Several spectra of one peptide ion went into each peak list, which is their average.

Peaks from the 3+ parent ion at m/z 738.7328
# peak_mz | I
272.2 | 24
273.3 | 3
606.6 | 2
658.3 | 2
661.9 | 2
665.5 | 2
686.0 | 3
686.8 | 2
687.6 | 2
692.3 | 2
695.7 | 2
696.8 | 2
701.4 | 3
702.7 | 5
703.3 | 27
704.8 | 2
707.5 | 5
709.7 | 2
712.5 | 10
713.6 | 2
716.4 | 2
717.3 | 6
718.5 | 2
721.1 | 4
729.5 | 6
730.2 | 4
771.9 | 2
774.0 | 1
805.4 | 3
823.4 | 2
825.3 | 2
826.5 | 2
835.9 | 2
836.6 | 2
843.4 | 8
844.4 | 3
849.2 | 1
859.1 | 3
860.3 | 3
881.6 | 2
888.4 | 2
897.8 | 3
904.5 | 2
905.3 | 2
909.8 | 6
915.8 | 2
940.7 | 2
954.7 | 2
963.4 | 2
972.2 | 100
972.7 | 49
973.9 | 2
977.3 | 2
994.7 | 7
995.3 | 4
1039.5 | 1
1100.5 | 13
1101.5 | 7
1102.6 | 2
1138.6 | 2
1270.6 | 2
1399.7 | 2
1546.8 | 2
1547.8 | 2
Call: LLGIM(+15.99)EGIPVVFSTEKPDPR [confident, 99%]
Molecular formula: C100H164N24O30S | Calculated mass: 2213.1766 Da | Explained intensity: 43% | Backbone bonds with an ion: 7 of 19 | Protein: tRNA threonylcarbamoyladenosine dehydratase (tcd1, O13861) | Taxon: Schizosaccharomyces pombe
Annotated peaks: y2 (272.2), b7-H2O (712.5), b7-H2O 13C (713.6), b7 (730.2), y15++ (835.9), b8 (843.4), b8 13C (844.4), b18++ (972.2), y18++ (994.7), b10 (1039.5), b11 (1138.6)

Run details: The sample material stems from Schizosaccharomyces pombe. Fragmentation | CID. MS2 resolution: low (0.5 m/z tolerance).